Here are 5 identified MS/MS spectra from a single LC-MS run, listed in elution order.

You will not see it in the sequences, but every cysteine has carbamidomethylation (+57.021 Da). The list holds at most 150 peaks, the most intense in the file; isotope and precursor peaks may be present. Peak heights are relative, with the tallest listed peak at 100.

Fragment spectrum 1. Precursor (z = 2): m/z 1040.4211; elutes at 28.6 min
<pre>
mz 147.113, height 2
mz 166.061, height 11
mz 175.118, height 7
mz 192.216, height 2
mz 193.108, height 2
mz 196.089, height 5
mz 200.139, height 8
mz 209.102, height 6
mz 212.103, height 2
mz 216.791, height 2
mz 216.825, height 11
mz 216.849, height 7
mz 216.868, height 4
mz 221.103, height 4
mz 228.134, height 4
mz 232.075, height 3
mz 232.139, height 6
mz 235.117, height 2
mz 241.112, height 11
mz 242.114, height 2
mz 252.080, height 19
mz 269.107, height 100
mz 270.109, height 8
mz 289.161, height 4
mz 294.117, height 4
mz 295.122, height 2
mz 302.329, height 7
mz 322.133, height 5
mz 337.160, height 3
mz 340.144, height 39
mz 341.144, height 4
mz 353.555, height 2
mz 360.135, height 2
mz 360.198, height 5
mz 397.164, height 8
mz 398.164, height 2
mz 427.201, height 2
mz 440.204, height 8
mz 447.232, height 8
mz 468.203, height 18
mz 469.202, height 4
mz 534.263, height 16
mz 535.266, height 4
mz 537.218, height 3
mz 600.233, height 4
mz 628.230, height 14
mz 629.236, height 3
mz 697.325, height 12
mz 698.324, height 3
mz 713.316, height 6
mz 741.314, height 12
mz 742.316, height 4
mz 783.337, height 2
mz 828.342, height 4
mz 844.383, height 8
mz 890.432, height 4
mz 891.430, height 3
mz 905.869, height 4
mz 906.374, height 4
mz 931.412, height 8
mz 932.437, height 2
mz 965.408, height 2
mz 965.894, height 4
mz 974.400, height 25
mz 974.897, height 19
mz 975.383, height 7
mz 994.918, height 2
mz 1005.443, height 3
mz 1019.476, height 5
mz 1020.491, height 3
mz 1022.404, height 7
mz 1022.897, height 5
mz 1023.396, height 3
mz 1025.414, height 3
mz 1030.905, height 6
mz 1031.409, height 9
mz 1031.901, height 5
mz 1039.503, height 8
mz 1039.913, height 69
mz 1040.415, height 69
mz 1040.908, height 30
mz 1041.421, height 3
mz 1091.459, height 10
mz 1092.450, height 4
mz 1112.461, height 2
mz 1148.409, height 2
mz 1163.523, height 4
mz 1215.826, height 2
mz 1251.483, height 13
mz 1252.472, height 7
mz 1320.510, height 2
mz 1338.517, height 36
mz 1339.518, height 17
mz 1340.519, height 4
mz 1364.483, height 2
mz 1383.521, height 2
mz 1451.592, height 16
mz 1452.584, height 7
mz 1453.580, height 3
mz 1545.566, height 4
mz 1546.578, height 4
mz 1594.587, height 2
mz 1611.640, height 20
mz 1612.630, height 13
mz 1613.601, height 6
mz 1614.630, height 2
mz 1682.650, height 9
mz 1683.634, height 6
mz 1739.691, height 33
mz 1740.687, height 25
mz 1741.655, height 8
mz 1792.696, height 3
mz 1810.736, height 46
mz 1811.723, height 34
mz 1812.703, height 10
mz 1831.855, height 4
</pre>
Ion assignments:
- 175.118: y1
- 209.102: int(HA)
- 232.075: int(AC)
- 232.139: y2
- 241.112: a2
- 242.114: a2+i
- 269.107: b2
- 270.109: b2+i
- 322.133: b3-H2O
- 337.160: int(HAGA)
- 340.144: b3
- 341.144: b3+i
- 360.135: int(AGAC)
- 360.198: y3
- 397.164: b4
- 398.164: b4+i
- 440.204: a5
- 447.232: y4
- 468.203: b5
- 469.202: b5+i
- 534.263: y5
- 535.266: y5+i
- 537.218: y9-H2O(2+)
- 600.233: a6
- 628.230: b6
- 629.236: b6+i
- 697.325: y6
- 698.324: y6+i
- 713.316: a7
- 741.314: b7
- 742.316: b7+i
- 828.342: b8
- 844.383: y7
- 905.869: y16(2+)
- 906.374: y16(2+)+i
- 931.412: y8
- 965.408: y17-H2O(2+)
- 965.894: y17-NH3(2+)
- 974.400: y17(2+)
- 974.897: y17(2+)+i
- 1030.905: precursor-H2O(2+)
- 1031.409: precursor-NH3(2+)
- 1039.913: precursor(2+)
- 1040.415: precursor(2+)+i
- 1040.908: precursor(2+)+2i
- 1091.459: y9
- 1148.409: b10
- 1251.483: y10
- 1320.510: y11-H2O
- 1338.517: y11
- 1339.518: y11+i
- 1340.519: y11+2i
- 1364.483: b12-H2O
- 1451.592: y12
- 1452.584: y12+i
- 1453.580: y12+2i
- 1545.566: b13
- 1546.578: b13+i
- 1594.587: y13-NH3
- 1611.640: y13
- 1612.630: y13+i
- 1682.650: y14
- 1739.691: y15
- 1740.687: y15+i
- 1792.696: y16-H2O
- 1810.736: y16
Candidates:
1. MHAGACLSCCSFYSSQGR as its M+1 isotope, high, 99%
Modifications: only the fixed ones
Molecular formula: C83H127N27O28S4
Calculated monoisotopic mass: 2077.8227 Da
Explained intensity: 77%
Bond coverage: 17 of 17

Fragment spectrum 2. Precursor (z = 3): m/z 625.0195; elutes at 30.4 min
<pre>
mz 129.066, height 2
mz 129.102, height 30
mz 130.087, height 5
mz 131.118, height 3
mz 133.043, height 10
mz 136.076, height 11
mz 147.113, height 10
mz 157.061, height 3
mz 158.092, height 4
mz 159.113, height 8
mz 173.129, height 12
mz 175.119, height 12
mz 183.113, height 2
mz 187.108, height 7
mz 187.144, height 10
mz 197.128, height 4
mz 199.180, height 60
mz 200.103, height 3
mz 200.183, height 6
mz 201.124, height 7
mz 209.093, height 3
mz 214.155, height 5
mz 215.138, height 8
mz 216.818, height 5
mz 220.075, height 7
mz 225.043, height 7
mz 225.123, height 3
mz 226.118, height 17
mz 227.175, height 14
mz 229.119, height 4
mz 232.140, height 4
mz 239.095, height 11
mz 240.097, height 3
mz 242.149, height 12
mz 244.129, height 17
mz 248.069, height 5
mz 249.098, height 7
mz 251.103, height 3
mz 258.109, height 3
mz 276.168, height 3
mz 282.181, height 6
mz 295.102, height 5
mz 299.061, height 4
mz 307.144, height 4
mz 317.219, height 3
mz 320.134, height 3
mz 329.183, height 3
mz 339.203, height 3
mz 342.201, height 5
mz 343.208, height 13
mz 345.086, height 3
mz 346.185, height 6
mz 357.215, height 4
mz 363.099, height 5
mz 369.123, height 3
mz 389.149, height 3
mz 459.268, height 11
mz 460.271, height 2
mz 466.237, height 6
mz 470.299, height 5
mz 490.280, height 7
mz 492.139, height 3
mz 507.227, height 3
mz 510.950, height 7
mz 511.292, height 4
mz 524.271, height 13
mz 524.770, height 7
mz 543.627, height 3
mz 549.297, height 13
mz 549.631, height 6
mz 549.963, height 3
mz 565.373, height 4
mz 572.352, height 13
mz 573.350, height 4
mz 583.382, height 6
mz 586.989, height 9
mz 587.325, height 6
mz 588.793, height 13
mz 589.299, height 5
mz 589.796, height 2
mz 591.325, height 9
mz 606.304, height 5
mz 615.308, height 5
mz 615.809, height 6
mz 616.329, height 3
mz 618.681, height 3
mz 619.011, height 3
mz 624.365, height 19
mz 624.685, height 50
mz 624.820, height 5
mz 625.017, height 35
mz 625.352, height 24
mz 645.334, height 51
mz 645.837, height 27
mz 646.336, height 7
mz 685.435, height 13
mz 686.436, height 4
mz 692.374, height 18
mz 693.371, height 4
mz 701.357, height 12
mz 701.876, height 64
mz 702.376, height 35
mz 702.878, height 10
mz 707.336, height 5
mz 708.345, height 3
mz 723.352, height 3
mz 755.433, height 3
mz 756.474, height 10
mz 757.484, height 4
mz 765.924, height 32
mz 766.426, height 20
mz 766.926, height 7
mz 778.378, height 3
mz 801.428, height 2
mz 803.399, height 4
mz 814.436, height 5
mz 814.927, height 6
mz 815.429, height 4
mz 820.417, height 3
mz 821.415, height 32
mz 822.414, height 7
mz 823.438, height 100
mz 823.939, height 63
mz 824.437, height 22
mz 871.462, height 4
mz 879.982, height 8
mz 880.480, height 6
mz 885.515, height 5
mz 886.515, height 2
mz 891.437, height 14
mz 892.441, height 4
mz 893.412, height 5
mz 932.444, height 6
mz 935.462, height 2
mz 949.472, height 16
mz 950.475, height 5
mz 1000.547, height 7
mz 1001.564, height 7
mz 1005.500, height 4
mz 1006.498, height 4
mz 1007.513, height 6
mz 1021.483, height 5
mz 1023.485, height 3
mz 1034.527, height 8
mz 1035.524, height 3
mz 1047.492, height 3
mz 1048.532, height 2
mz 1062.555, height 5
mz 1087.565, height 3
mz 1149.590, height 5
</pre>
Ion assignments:
- 129.066: int(AG)
- 158.092: y1-NH3
- 175.119: y1
- 199.180: a2
- 200.183: a2+i
- 201.124: int(ID-CO)
- 226.118: int(PAG)
- 227.175: b2
- 229.119: int(ID)
- 232.140: y2
- 244.129: int(DK)
- 342.201: b3
- 357.215: int(IDK)
- 470.299: b4
- 510.950: y14(3+)
- 524.271: y10(2+)
- 524.770: y10(2+)+i
- 549.297: y15(3+)
- 549.631: y15(3+)+i
- 549.963: y15(3+)+2i
- 565.373: b5-H2O
- 583.382: b5
- 586.989: y16(3+)
- 587.325: y16(3+)+i
- 588.793: y11(2+)
- 589.299: y11(2+)+i
- 589.796: y11(2+)+2i
- 618.681: precursor-H2O(3+)
- 619.011: precursor-H2O(3+)+i
- 624.685: precursor(3+)
- 625.017: precursor(3+)+i
- 625.352: precursor(3+)+2i
- 645.334: y12(2+)
- 645.837: y12(2+)+i
- 646.336: y12(2+)+2i
- 701.876: y13(2+)
- 702.376: y13(2+)+i
- 702.878: y13(2+)+2i
- 723.352: y7
- 755.433: b14(2+)
- 765.924: y14(2+)
- 766.426: y14(2+)+i
- 766.926: y14(2+)+2i
- 814.436: y15-H2O(2+)
- 814.927: y15-NH3(2+)
- 815.429: y15-NH3(2+)+i
- 823.438: y15(2+)
- 823.939: y15(2+)+i
- 824.437: y15(2+)+2i
- 871.462: y16-NH3(2+)
- 879.982: y16(2+)
- 880.480: y16(2+)+i
- 891.437: y9
- 892.441: y9+i
Candidates:
1. LIDKLIERPAGTTTMGR as its M+1 isotope, high, 99%
Modifications: none
Molecular formula: C80H142N24O25S
Calculated monoisotopic mass: 1871.0299 Da
Explained intensity: 59%
Bond coverage: 12 of 16

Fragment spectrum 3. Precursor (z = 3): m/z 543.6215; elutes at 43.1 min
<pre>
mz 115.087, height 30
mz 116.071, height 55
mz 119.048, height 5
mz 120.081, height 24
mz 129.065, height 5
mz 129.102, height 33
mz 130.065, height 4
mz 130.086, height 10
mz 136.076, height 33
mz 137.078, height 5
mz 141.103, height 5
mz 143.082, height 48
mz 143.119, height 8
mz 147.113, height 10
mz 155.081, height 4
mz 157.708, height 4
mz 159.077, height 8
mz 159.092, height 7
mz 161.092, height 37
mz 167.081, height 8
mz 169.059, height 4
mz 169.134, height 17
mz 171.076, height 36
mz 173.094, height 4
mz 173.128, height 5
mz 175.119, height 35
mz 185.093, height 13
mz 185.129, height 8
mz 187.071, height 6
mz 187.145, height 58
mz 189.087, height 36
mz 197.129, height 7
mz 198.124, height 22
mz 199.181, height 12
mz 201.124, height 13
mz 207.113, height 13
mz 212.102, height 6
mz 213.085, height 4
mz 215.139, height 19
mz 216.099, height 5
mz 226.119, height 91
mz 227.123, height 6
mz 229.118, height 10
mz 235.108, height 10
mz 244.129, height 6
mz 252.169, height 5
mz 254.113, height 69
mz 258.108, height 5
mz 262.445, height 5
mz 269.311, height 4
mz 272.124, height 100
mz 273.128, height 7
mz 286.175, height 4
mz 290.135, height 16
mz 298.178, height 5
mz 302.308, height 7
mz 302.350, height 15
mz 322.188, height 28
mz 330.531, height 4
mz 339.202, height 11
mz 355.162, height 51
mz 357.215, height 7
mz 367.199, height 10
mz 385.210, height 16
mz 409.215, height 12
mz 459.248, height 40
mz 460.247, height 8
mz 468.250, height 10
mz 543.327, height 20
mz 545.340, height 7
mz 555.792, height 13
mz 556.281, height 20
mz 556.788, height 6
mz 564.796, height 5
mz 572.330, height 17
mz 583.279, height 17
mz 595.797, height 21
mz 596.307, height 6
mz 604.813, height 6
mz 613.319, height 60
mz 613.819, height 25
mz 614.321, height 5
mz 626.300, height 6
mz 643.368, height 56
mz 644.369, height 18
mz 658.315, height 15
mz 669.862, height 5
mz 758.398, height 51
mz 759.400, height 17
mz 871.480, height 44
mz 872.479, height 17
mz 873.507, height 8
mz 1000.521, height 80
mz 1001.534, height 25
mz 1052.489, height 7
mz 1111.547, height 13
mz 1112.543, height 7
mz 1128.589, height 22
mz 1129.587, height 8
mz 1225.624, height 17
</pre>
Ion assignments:
- 120.081: imm. F
- 159.077: int(DA-CO)
- 161.092: a2
- 171.076: b2-H2O
- 175.119: y1
- 185.129: int(AL)
- 187.071: int(DA)
- 187.145: int(TL-CO)
- 189.087: b2
- 197.129: int(TL-H2O)
- 198.124: int(PQ-CO)
- 201.124: int(LD-CO)
- 215.139: int(TL)
- 226.119: int(PQ)
- 227.123: int(PQ)+i
- 229.118: int(LD)
- 258.108: int(QE)
- 272.124: b3-H2O
- 273.128: b3-H2O+i
- 290.135: b3
- 322.188: y2
- 339.202: int(LPQ)
- 355.162: int(PQE)
- 385.210: b4-H2O
- 459.248: y3
- 460.247: y3+i
- 468.250: int(LPQE)
- 555.792: y9-H2O(2+)
- 556.281: y9-NH3(2+)
- 556.788: y9-NH3(2+)+i
- 564.796: y9(2+)
- 572.330: y4
- 604.813: y10-NH3(2+)
- 613.319: y10(2+)
- 613.819: y10(2+)+i
- 614.321: y10(2+)+2i
- 643.368: y5
- 644.369: y5+i
- 669.862: y11(2+)
- 758.398: y6
- 759.400: y6+i
- 871.480: y7
- 872.479: y7+i
- 1000.521: y8
- 1111.547: y9-NH3
- 1112.543: y9-NH3+i
- 1128.589: y9
- 1129.587: y9+i
- 1225.624: y10
Candidates:
1. STTLPQELDALHFR as its M+1 isotope, high, 99%
Modifications: none
Molecular formula: C72H114N20O23
Calculated monoisotopic mass: 1626.8366 Da
Explained intensity: 65%
Bond coverage: 12 of 13

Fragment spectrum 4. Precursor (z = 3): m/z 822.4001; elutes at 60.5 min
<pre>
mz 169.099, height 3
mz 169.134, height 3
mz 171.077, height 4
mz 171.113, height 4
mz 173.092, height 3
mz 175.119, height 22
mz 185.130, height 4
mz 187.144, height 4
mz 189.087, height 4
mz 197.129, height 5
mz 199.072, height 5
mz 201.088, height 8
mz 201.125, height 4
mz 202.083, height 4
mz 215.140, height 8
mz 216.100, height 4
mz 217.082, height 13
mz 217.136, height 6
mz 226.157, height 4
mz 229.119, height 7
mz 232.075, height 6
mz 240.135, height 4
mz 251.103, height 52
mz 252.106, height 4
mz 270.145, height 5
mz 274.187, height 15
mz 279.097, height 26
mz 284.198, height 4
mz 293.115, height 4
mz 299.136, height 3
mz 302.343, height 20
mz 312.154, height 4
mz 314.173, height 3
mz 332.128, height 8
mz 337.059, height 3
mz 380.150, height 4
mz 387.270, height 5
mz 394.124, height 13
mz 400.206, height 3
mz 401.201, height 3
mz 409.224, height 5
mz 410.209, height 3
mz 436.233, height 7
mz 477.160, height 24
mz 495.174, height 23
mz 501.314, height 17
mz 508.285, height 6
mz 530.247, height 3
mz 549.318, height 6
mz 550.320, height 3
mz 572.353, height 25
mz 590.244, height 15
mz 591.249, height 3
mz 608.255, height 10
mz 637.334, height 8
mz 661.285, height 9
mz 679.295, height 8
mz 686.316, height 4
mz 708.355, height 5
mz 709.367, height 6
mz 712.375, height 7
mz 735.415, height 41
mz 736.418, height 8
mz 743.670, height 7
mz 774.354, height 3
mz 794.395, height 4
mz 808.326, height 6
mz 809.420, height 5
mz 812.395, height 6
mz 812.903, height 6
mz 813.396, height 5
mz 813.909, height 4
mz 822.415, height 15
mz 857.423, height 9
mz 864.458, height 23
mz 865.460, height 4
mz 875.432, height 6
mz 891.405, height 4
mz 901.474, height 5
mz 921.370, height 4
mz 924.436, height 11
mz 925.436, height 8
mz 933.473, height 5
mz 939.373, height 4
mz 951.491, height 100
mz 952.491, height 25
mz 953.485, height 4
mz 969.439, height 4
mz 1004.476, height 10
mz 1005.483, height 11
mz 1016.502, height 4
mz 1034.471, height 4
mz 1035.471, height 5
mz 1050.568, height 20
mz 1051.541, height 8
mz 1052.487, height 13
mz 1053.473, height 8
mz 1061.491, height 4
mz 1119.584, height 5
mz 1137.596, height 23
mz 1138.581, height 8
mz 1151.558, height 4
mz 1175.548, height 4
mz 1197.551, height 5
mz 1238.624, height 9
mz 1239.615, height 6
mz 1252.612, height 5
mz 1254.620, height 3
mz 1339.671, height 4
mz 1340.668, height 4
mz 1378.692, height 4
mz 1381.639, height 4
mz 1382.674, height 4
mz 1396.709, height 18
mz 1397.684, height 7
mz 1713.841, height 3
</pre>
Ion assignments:
- 171.077: int(TS-H2O)
- 171.113: int(LG)
- 173.092: int(AE-CO)
- 175.119: y1
- 185.130: int(IA)
- 187.144: int(TI-CO)
- 189.087: int(TS)
- 197.129: int(TI-H2O)
- 199.072: int(DT-H2O)
- 201.088: int(AE)
- 215.140: int(TI)
- 217.082: int(DT)
- 251.103: a2
- 252.106: a2+i
- 274.187: y2
- 279.097: b2
- 293.115: int(EY)
- 314.173: int(IAE)
- 387.270: y3
- 394.124: b3
- 401.201: int(DTIA)
- 477.160: b4-H2O
- 495.174: b4
- 501.314: y4
- 572.353: y5
- 590.244: b5-H2O
- 591.249: b5-H2O+i
- 608.255: b5
- 661.285: b6-H2O
- 679.295: b6
- 735.415: y6
- 736.418: y6+i
- 864.458: y7
- 865.460: y7+i
- 933.473: y8-H2O
- 951.491: y8
- 952.491: y8+i
- 1050.568: y9
- 1119.584: y10-H2O
- 1137.596: y10
- 1339.671: y12
- 1340.668: y12+i
- 1378.692: y13-H2O
- 1396.709: y13
Candidates:
1. DYDTIAEM(ox)LGTTSVSEYANIVR as its M+1 isotope, fairly high, 90%
Modifications: oxidation on M8
Molecular formula: C105H166N26O40S
Calculated monoisotopic mass: 2463.1475 Da
Explained intensity: 61%
Bond coverage: 17 of 21

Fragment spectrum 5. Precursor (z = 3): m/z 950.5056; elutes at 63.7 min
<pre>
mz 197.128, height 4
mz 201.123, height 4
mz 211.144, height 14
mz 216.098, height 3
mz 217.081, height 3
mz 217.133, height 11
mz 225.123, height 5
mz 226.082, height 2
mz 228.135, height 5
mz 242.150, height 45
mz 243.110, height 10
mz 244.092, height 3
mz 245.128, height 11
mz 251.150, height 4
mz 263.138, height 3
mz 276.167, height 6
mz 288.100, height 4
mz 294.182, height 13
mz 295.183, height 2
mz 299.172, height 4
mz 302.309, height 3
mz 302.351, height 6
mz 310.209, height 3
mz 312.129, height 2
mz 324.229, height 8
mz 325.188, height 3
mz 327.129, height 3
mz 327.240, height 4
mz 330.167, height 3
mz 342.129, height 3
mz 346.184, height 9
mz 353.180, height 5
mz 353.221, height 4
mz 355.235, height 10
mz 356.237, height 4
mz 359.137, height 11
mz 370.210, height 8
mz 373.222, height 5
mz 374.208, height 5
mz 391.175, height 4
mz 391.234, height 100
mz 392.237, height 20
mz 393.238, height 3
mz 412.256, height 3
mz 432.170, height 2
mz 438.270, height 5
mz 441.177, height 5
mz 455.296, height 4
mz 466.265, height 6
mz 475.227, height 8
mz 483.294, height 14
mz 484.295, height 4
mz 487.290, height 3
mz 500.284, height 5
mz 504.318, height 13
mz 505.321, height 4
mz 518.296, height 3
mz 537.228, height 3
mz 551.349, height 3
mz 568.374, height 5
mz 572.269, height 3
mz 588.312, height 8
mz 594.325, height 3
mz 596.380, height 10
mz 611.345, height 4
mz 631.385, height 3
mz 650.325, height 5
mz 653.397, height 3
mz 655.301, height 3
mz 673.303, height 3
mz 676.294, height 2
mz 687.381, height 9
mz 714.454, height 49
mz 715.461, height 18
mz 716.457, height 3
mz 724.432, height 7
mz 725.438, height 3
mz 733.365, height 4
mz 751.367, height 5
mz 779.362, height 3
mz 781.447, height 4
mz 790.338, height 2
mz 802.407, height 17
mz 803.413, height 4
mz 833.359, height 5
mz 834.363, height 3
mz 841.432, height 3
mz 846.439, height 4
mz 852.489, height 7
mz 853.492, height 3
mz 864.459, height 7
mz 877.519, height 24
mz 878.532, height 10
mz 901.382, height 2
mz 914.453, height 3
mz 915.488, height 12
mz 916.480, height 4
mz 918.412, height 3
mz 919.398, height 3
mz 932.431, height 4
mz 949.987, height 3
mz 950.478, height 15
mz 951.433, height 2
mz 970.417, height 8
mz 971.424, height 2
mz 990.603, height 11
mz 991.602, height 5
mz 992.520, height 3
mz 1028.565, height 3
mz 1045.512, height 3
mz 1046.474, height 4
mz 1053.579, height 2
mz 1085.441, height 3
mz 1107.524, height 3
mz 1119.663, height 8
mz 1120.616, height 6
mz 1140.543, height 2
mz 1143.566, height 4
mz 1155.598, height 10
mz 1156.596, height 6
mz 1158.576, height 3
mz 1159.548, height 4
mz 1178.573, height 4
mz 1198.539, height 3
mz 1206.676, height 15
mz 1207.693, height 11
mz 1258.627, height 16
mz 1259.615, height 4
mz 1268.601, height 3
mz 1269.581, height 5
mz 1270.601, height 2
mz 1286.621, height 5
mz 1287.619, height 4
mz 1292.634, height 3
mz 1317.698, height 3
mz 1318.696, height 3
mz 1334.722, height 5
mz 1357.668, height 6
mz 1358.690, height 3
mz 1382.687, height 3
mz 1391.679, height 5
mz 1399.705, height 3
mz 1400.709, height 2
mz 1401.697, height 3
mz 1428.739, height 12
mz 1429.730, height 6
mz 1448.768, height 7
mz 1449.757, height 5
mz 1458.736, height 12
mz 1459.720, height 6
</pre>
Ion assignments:
- 211.144: int(PL)
- 216.098: int(QS)
- 217.081: int(TD)
- 217.133: int(PF-CO)
- 225.123: b2-NH3
- 228.135: int(LN)
- 242.150: b2
- 243.110: int(NQ)
- 245.128: int(PF)
- 294.182: y2
- 295.183: y2+i
- 299.172: int(QIG)
- 324.229: int(PLL)
- 327.240: a3
- 330.167: int(SEL)
- 355.235: b3
- 356.237: b3+i
- 370.210: int(QIGA)
- 373.222: y3-H2O
- 374.208: y3-NH3
- 391.234: y3
- 392.237: y3+i
- 393.238: y3+2i
- 412.256: b4
- 455.296: a5
- 466.265: b5-NH3
- 483.294: b5
- 484.295: b5+i
- 487.290: y4-NH3
- 504.318: y4
- 505.321: y4+i
- 596.380: b6
- 653.397: b7
- 714.454: y6
- 715.461: y6+i
- 724.432: b8
- 725.438: b8+i
- 781.447: b9
- 852.489: b10
- 853.492: b10+i
- 877.519: y7
- 990.603: y8
- 991.602: y8+i
- 1119.663: y9
- 1155.598: b13
- 1156.596: b13+i
- 1206.676: y10
- 1286.621: b14
- 1287.619: b14+i
- 1317.698: y11-NH3
- 1318.696: y11-NH3+i
- 1334.722: y11
- 1358.690: y26-H2O(2+)
- 1382.687: b15-NH3
- 1399.705: b15
- 1400.709: b15+i
- 1448.768: y12
Candidates:
1. LQIGALGAGASTDMLNQSELYPLLPFK as its M+2 isotope, high, 99%
Modifications: none
Molecular formula: C129H207N31O39S
Calculated monoisotopic mass: 2846.4888 Da
Explained intensity: 56%
Bond coverage: 21 of 26

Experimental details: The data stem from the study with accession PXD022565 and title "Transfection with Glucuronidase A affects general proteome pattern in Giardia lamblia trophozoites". The sample was taken from Giardia duodenalis assemblage B. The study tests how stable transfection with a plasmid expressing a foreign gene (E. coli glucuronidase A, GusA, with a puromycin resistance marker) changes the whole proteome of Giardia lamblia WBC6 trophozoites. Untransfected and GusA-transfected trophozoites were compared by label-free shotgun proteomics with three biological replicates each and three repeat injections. The sample: strain: WBC6; material: trophozoites; genotype: wild type (untransfected); medium: modified TYI-S-33. Digestion: trypsin. For these measurements the instrument was Q Exactive HF and fragmentation was done by HCD.